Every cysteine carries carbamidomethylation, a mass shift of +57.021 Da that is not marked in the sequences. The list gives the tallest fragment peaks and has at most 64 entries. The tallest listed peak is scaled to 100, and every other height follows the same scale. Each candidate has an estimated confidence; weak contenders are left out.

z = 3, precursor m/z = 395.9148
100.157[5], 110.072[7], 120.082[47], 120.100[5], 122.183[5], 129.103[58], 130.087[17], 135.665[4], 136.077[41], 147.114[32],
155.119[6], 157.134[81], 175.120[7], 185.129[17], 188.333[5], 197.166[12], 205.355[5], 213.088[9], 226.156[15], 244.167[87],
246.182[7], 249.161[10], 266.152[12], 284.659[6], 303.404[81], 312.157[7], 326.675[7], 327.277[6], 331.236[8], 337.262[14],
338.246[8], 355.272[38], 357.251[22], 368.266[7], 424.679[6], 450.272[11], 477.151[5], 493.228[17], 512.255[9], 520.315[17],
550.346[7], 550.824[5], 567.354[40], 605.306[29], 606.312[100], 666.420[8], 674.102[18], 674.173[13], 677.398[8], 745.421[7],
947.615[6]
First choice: KLIPDVYLPK (confident, 99%)
Monoisotopic mass: 1184.7169 Da
Backbone bonds with an ion: 6 of 9
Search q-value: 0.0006
Protein's organism: Drosophila melanogaster
Neutral mass: 1184.723 Da
Peak assignments:
| m/z | ion |
|---|---|
| 129.103 | y1-H2O |
| 130.087 | y1-NH3 |
| 136.077 | Imm-Y |
| 147.114 | y1 |
| 226.156 | y2-H2O |
| 244.167 | y2 |
| 312.157 | int. PDV |
| 327.277 | a3 |
| 337.262 | b3-H2O |
| 338.246 | b3-NH3 |
| 355.272 | b3 |
| 357.251 | y3 |
| 520.315 | y4 |
| 567.354 | b5 |
| 666.420 | b6 |

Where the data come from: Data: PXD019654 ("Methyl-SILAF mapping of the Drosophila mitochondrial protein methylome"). The sample originates from Drosophila melanogaster. Proteolysis was carried out with trypsin. Fragmentation | HCD.